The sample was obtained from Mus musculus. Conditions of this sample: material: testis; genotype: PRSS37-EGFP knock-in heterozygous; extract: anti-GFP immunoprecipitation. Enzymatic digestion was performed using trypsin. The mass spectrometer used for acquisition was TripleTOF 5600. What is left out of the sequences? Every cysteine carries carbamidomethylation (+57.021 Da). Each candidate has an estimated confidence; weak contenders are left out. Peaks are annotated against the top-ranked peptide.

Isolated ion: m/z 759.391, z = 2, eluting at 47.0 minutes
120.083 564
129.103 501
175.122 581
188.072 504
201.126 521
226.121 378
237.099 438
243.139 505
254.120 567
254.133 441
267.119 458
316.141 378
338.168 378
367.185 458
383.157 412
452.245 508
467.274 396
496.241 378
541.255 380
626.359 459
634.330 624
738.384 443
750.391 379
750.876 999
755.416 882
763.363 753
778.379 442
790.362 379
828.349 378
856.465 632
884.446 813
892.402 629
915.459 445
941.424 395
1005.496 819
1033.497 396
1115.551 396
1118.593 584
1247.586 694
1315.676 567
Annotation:
  175.12 y1
  634.33 y5
  763.36 y6
  892.40 y7
  1005.50 y8
  1118.59 y9
  626.36 b5
  755.42 b6
  884.45 b7
  254.12 b2-NH3
  496.24 b4-NH3
  738.38 b6-NH3
  750.39 p-H2O²⁺
  750.88 p-NH3²⁺
Proposed peptide: NRELLEEMQSLR
P(correct): 0.99
Molecular formula: C62H108N20O22S | Intensity explained: 43% | Bond coverage: 6 of 11 | Taxon: Mus musculus | Observed mass: 1516.767 Da | Residues the ladder does not order: N1-E3, M8-L11